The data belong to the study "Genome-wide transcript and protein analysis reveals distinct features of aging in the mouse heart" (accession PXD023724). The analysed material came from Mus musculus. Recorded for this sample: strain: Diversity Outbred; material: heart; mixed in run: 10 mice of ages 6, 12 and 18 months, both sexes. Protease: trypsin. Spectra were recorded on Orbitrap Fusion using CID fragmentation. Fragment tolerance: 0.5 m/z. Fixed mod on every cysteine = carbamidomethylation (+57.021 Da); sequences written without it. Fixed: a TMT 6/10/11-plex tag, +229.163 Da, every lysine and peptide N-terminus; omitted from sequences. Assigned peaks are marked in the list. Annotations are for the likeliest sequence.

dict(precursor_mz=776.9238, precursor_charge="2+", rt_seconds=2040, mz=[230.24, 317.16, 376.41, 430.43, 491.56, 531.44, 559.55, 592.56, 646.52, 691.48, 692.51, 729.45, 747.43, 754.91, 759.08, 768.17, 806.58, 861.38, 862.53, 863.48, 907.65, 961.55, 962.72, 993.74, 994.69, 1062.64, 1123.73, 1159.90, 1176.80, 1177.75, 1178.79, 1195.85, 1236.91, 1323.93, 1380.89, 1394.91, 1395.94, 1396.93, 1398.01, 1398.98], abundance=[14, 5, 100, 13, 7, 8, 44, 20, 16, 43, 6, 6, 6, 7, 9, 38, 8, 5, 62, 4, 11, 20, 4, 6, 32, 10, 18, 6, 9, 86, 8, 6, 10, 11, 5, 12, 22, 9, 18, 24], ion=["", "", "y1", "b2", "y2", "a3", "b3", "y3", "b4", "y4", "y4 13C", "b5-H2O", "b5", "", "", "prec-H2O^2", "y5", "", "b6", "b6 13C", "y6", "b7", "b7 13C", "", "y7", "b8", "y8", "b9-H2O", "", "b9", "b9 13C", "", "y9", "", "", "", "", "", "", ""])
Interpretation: SLESTN(deam)VTDK
How sure: 0.99
Molecular formula: C60[13C]8H115N13[15N]2O25; Calculated mass: 1551.8398 Da; Precursor mass error: -4.3 ppm; Matched intensity: 78%; Backbone bonds with an ion: 9 of 9; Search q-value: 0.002; Species: Mus musculus; Order not shown by the fragments: none